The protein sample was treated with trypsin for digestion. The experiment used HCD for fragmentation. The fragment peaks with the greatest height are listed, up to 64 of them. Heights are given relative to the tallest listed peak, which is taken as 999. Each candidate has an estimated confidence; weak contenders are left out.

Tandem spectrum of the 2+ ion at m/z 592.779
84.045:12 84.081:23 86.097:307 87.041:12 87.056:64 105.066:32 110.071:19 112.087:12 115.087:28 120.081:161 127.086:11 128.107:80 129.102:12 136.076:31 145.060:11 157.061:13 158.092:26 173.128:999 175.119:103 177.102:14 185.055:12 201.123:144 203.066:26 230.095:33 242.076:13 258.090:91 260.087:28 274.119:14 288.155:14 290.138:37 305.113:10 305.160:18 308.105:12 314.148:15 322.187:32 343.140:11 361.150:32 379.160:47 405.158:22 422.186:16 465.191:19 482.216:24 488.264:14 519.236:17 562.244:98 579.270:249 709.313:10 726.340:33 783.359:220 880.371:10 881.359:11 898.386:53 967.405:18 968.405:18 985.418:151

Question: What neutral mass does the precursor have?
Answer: It comes to 1183.543 Da, via (m/z − 1.00728) × 2.

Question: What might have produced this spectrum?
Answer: SISNGFPC[Carbamidomethyl]FR
Match confidence: 0.99

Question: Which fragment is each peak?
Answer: 173.128 a2 | 86.097 imm L/I | 579.270 y4 | 783.359 y6 | 120.081 imm F | 201.123 b2 | 175.119 y1 | 562.244 y4-17 | 258.090 PC[Carbamidomethyl] internal | 87.056 imm N | 726.340 y5 | 230.095 PC[Carbamidomethyl]-28 internal | 322.187 y2 | 158.092 y1-17 | 482.216 y3 | 405.158 FPC[Carbamidomethyl] internal | 465.191 y3-17 | 305.160 y2-17 | 968.405 y8-17 13C | 967.405 y8-17 | 288.155 b3 | 308.105 C[Carbamidomethyl]F internal | 112.087 imm R-17 | 709.313 y5-17 | 880.371 y7-17

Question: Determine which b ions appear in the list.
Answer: b2 and b3.

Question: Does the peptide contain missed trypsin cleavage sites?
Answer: No missed sites.

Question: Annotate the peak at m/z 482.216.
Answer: m/z 482.216 is y3: the last 3 residues (CFR), charge 1+.

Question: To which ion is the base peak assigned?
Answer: For m/z 173.128, the assignment is a2: the first 2 residues (SI), charge 1+, minus CO.